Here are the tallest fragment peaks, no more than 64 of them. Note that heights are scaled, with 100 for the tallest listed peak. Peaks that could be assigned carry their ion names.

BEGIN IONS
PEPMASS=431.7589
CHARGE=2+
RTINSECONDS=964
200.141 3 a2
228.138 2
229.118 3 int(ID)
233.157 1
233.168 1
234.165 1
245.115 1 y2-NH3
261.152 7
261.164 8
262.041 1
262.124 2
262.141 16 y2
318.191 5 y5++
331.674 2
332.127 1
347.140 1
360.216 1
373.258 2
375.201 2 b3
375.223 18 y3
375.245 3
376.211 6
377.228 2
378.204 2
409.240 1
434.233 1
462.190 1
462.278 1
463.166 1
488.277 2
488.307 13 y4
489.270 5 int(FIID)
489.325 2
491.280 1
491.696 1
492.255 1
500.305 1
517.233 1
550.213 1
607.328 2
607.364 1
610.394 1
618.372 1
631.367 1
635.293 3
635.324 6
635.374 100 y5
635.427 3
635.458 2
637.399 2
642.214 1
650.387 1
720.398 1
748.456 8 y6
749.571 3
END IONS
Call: (+57.02)-GLFIIDK 0.85
Mods: carbamidomethylation on the N-terminus
Calculated mass: 861.4960 Da
Precursor error: +8.4 ppm
Intensity explained: 66%
Cleavages seen: 5 of 6
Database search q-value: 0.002
Observed mass: 861.503 Da
Residues whose order the peaks leave open: D6-K7

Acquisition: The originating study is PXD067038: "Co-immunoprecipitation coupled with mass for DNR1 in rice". Species sampled: Oryza sativa. Recorded for this sample: strain: Zhonghua 11; genotype: pAct::DNR1-Flag transgenic; treatment: anti-Flag co-immunoprecipitation of DNR1-Flag; extract: anti-Flag immunoprecipitate, gel band. Digestion protease: trypsin. Spectra were acquired by CID fragmentation; the instrument was autoflex.